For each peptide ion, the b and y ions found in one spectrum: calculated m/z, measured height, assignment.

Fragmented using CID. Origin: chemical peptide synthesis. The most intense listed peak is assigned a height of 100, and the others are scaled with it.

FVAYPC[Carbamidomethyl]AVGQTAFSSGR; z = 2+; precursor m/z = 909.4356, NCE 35
1337.627; 100% "y13"
669.317; 53% "y13(2+)"
750.849; 45% "y14(2+)"
553.273; 12% "y5"
1009.506; 11% "y10"
318.181; 10% "b3"
406.204; 10% "y4"
809.365; 9% "b7"
725.358; 9% "y7"
481.245; 8% "b4"
786.367; 8% "y15(2+)"
1080.543; 7% "y11"
624.310; 6% "y6"
853.416; 6% "y8"
1412.667; 6% "b13"
1500.690; 6% "y14"
1265.598; 4% "b12"
319.172; 4% "y3"
738.328; 3% "b6"
1194.561; 3% "b11"
965.455; 3% "b9"
1240.574; 3% "y12"
1093.514; 3% "b10"
1571.727; 3% "y15"
1499.699; 2% "b14"
835.901; 2% "y16(2+)"
1643.752; 1% "b16"
1586.731; 1% "b15"
578.297; 1% "b5"
505.257; 1% "y10(2+)"
455.723; 1% "y9(2+)"
540.775; 1% "y11(2+)"
427.212; 1% "y8(2+)"

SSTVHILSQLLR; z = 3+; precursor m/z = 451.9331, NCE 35
590.340; 100% "b11(2+)"
590.364; 100% "y10(2+)"
616.378; 27% "y5"
401.287; 13% "y3"
175.071; 11% "b2"
175.119; 11% "y1"
633.880; 10% "y11(2+)"
288.203; 9% "y2"
529.346; 8% "y4"
490.306; 8% "y8(2+)"
369.711; 7% "b7(2+)"
308.692; 7% "y5(2+)"
539.840; 7% "y9(2+)"
625.330; 5% "b6"
413.227; 5% "b8(2+)"
421.777; 4% "y7(2+)"
729.462; 4% "y6"
738.414; 4% "b7"
477.256; 4% "b9(2+)"
512.246; 3% "b5"
533.798; 3% "b10(2+)"
365.235; 2% "y6(2+)"
256.627; 2% "b5(2+)"
265.176; 1% "y4(2+)"
201.147; 1% "y3(2+)"
313.169; 1% "b6(2+)"
825.446; 1% "b8"
842.546; 1% "y7"
953.505; 1% "b9"
375.187; 1% "b4"
276.119; 1% "b3"
979.605; 1% "y8"
1066.589; 1% "b10"

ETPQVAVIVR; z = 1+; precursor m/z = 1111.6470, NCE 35
982.604; 100% "y9"
881.557; 26% "y8"
725.383; 13% "b7"
838.467; 10% "b8"
626.314; 8% "b6"
557.377; 6% "y5"
656.445; 6% "y6"
937.535; 4% "b9"
486.340; 4% "y4"
555.277; 3% "b5"
387.271; 2% "y3"
784.504; 1% "y7"
456.209; 1% "b4"
328.150; 1% "b3"

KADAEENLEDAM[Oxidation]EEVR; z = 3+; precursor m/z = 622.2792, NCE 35
865.372; 100% "y7"
845.859; 66% "b15(2+)"
679.308; 51% "y5"
593.765; 51% "b11(2+)"
758.332; 49% "b7"
500.733; 46% "b9(2+)"
532.273; 46% "y4"
871.416; 41% "b8"
796.325; 39% "b14(2+)"
558.246; 38% "b10(2+)"
994.415; 34% "y8"
667.282; 34% "b12(2+)"
750.345; 28% "y6"
433.190; 28% "y7(2+)"
436.211; 27% "b8(2+)"
1000.458; 21% "b9"
403.230; 20% "y3"
274.187; 19% "y2"
611.274; 18% "y10(2+)"
554.253; 14% "y9(2+)"
497.711; 14% "y8(2+)"
340.158; 14% "y5(2+)"
515.246; 13% "b5"
731.804; 13% "b13(2+)"
375.676; 13% "y6(2+)"
644.289; 12% "b6"
1115.485; 9% "b10"
868.868; 9% "y15(2+)"
379.669; 6% "b7(2+)"
675.796; 5% "y11(2+)"
740.317; 5% "y12(2+)"
386.203; 5% "b4"
1186.522; 5% "b11"
315.166; 3% "b3"
322.648; 3% "b6(2+)"
175.119; 2% "y1"
1107.499; 2% "y9"
833.349; 2% "y14(2+)"
258.127; 1% "b5(2+)"
200.139; 1% "b2"
1333.558; 1% "b12"
266.640; 1% "y4(2+)"
1350.584; 1% "y11"
1221.542; 1% "y10"
202.119; 1% "y3(2+)"

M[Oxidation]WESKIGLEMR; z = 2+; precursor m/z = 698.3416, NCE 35
605.308; 100% "y5"
718.392; 69% "y6"
933.519; 68% "y8"
306.159; 47% "y2"
1062.561; 39% "y9"
463.165; 24% "b3"
791.376; 23% "b6"
846.487; 23% "y7"
435.202; 22% "y3"
1090.524; 22% "b9"
334.122; 21% "b2"
678.292; 13% "b5"
961.481; 13% "b8"
548.286; 12% "y4"
550.197; 12% "b4"
531.784; 12% "y9(2+)"
1248.641; 6% "y10"
624.824; 6% "y10(2+)"
611.286; 6% "b10(2+)"
467.263; 5% "y8(2+)"
1221.564; 5% "b10"
848.397; 4% "b7"
481.244; 2% "b8(2+)"
545.766; 2% "b9(2+)"
396.191; 1% "b6(2+)"
339.649; 1% "b5(2+)"
303.157; 1% "y5(2+)"

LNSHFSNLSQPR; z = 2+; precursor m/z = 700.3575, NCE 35
801.421; 100% "y7"
948.490; 85% "y8"
586.794; 69% "y10(2+)"
543.278; 44% "y9(2+)"
272.172; 37% "y2"
1128.543; 37% "b10"
599.294; 33% "b5"
487.262; 29% "y4"
913.453; 28% "b8"
600.346; 25% "y5"
714.389; 19% "y6"
686.326; 16% "b6"
643.815; 16% "y11(2+)"
400.230; 14% "y3"
1085.549; 11% "y9"
452.225; 11% "b4"
1000.485; 11% "b9"
800.369; 8% "b7"
1225.596; 8% "b11"
1172.581; 8% "y10"
613.302; 4% "b11(2+)"
564.775; 3% "b10(2+)"
228.134; 3% "b2"
315.166; 2% "b3"
401.214; 2% "y7(2+)"
457.230; 2% "b8(2+)"
1286.624; 1% "y11"

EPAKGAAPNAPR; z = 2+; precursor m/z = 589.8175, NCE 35
753.400; 100% "y8"
525.296; 81% "y11(2+)"
554.293; 51% "b6"
554.305; 51% "y5"
476.770; 33% "y10(2+)"
625.330; 32% "b7"
625.342; 32% "y6"
441.251; 25% "y9(2+)"
696.379; 14% "y7"
881.495; 9% "y9"
272.172; 9% "y2"
426.235; 5% "b4"
952.532; 4% "y10"
343.209; 3% "y3"
483.256; 2% "b5"
298.140; 2% "b3"
907.463; 1% "b10"
457.252; 1% "y4"
1004.516; 1% "b11"
227.103; 1% "b2"
175.119; 1% "y1"
722.383; 1% "b8"
836.426; 1% "b9"
313.169; 1% "b7(2+)"
313.174; 1% "y6(2+)"
377.204; 1% "y8(2+)"
1049.585; 1% "y11"
418.717; 1% "b9(2+)"

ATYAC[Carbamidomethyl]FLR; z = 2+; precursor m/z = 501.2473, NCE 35
415.205; 100% "y6(2+)"
829.403; 50% "y6"
595.302; 33% "y4"
666.339; 31% "y5"
407.193; 14% "b4"
435.271; 10% "y3"
465.729; 8% "y7(2+)"
173.092; 8% "b2"
827.376; 6% "b7"
288.203; 5% "y2"
175.119; 5% "y1"
336.155; 5% "b3"
567.223; 4% "b5"
714.292; 3% "b6"
298.155; 1% "y4(2+)"
930.450; 1% "y7"
333.673; 1% "y5(2+)"

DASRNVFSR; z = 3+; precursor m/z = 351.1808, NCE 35
433.236; 100% "y7(2+)"
409.219; 44% "y3"
322.162; 29% "b6(2+)"
187.071; 15% "b2"
262.151; 12% "y2"
274.103; 8% "b3"
205.113; 4% "y3(2+)"
395.696; 4% "b7(2+)"
272.627; 3% "b5(2+)"
389.720; 3% "y6(2+)"
254.648; 3% "y4(2+)"
544.247; 3% "b5"
508.288; 2% "y4"
175.119; 2% "y1"
430.204; 2% "b4"
643.316; 2% "b6"
468.754; 1% "y8(2+)"
215.606; 1% "b4(2+)"
311.669; 1% "y5(2+)"
622.331; 1% "y5"
131.579; 1% "y2(2+)"

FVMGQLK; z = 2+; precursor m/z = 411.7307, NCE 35
576.317; 100% "y5"
247.144; 32% "b2"
445.277; 11% "y4"
675.386; 3% "y6"
378.185; 3% "b3"
676.349; 2% "b6"
288.662; 1% "y5(2+)"
260.197; 1% "y2"
563.265; 1% "b5"
147.113; 1% "y1"
338.197; 1% "y6(2+)"
388.255; 1% "y3"
435.206; 1% "b4"
223.142; 1% "y4(2+)"

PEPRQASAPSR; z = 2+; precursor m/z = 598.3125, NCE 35
485.265; 100% "y9(2+)"
716.369; 3% "y7"
837.421; 2% "b8"
517.273; 2% "y5"
549.786; 1% "y10(2+)"
679.352; 1% "b6"
359.204; 1% "y3"
436.738; 1% "y8(2+)"
430.241; 1% "y4"
480.257; 1% "b4"
511.257; 1% "b10(2+)"
608.315; 1% "b5"
766.384; 1% "b7"
1021.506; 1% "b10"
227.103; 1% "b2"
262.151; 1% "y2"
175.119; 1% "y1"
872.470; 1% "y8"
304.661; 1% "b5(2+)"
259.140; 1% "y5(2+)"
467.741; 1% "b9(2+)"
358.688; 1% "y7(2+)"
934.474; 1% "b9"
340.180; 1% "b6(2+)"
324.155; 1% "b3"

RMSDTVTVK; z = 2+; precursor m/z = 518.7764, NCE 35
890.440; 100% "b8"
791.372; 85% "b7"
490.208; 81% "b4"
547.345; 65% "y5"
690.324; 54% "b6"
347.229; 27% "y3"
246.181; 23% "y2"
396.189; 19% "b7(2+)"
591.255; 17% "b5"
662.372; 9% "y6"
274.176; 9% "y5(2+)"
880.444; 6% "y8"
446.297; 4% "y4"
147.113; 4% "y1"
749.404; 3% "y7"
445.724; 3% "b8(2+)"
288.149; 2% "b2"
331.690; 2% "y6(2+)"
375.181; 2% "b3"
375.206; 2% "y7(2+)"
296.131; 1% "b5(2+)"

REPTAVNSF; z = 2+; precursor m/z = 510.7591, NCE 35
428.220; 100% "b8(2+)"
654.357; 62% "b6"
768.400; 37% "b7"
367.161; 33% "y3"
855.432; 29% "b8"
253.118; 25% "y2"
555.289; 20% "b5"
166.086; 12% "y1"
384.704; 9% "b7(2+)"
286.151; 9% "b2"
466.230; 8% "y4"
735.367; 8% "y7"
484.251; 6% "b4"
537.267; 3% "y5"
327.682; 3% "b6(2+)"
383.204; 1% "b3"
638.314; 1% "y6"